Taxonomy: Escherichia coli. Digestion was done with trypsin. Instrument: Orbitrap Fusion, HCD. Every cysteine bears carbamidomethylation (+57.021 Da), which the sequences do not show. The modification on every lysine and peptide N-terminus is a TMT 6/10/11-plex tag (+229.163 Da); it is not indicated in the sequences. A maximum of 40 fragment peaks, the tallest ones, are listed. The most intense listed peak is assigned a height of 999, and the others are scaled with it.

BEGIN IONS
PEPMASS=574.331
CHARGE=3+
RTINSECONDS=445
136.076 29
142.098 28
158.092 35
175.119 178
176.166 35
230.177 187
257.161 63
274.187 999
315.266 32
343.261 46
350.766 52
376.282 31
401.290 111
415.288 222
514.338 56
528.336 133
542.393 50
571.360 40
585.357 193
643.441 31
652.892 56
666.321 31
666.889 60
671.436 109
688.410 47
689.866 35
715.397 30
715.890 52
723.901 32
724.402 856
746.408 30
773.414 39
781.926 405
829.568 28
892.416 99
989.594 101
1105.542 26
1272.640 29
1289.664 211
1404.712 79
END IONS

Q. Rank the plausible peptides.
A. LKEPENYDVR
Conf.: confident

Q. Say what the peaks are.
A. 136.076 = immonium Y; 158.092 = y1-17; 175.119 = y1; 257.161 = y2-17; 274.187 = y2; 315.266 = a1; 343.261 = b1; 350.766 = b2^2; 415.288 = b3^2; 528.336 = b5^2; 585.357 = b6^2; 666.321 = y5; 666.889 = b7^2; 689.866 = y9^2; 715.397 = b8-18^2; 715.890 = b8-17^2; 724.402 = b8^2; 829.568 = b3; 892.416 = y7

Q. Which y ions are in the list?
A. y1, y2, y5, y7 and y9.

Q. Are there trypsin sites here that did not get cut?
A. Cleavage was missed after K2, for a total of 1.

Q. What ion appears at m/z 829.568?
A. Peak at m/z 829.568, assigned b3: the first 3 residues (LKE), charge 1+.